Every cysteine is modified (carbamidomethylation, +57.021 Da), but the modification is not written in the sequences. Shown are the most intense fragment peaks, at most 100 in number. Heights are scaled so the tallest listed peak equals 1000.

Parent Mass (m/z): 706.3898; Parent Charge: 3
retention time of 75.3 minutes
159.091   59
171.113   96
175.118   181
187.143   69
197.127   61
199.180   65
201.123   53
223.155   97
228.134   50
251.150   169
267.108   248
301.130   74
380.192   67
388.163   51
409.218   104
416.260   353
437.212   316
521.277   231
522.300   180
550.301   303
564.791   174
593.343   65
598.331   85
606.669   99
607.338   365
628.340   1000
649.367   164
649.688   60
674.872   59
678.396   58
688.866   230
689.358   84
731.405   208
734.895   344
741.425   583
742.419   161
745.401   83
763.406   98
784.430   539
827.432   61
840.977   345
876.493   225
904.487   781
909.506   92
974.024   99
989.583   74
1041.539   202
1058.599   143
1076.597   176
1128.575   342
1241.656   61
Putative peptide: AVEHLVGGLLSHYLPDLQR
Probability: 0.99
Modified residues: none
Precursor mass error: +2.2 ppm
Bond coverage: 14 of 18
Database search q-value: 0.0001
Protein: Biogenesis of lysosome-related organelles complex 1 subunit 6 (Bloc1s6, Q9R0C0)
Protein positions: 48-66
Organism: Mus musculus
Stretches of unproven order: A1-V2, P15-D16, L17-Q18
Peak annotations: 171.113 = b2, 175.118 = y1, 201.123 = internal LS, 223.155 = internal HL-28, 228.134 = internal GGL, 251.150 = internal HL, 267.108 = internal EH, 301.130 = internal HY, 380.192 = internal EHL, 388.163 = internal SHY, 409.218 = a4, 416.260 = y3, 437.212 = b4, 521.277 = y8^2, 522.300 = a5, 550.301 = b5, 564.791 = y9^2, 598.331 = b12-18^2, 606.669 = y16^3, 607.338 = b12^2, 628.340 = y5, 649.367 = b6, 649.688 = y17^3, 688.866 = b13^2, 734.895 = y13^2, 741.425 = y6, 745.401 = b14^2, 763.406 = b8, 784.430 = y14^2, 840.977 = y15^2, 876.493 = b9, 904.487 = y7, 909.506 = y16^2, 974.024 = y17^2, 989.583 = b10, 1041.539 = y8, 1058.599 = b11-18, 1076.597 = b11, 1128.575 = y9, 1241.656 = y10

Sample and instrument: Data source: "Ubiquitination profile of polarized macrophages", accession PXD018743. Species of origin: Mus musculus. Experimental condition: material: macrophages; treatment: interleukin-4; extract: K-ε-GG ubiquitin remnant peptide enrichment. The digest was prepared with trypsin. The instrument in this experiment was Q Exactive; ions were fragmented by HCD.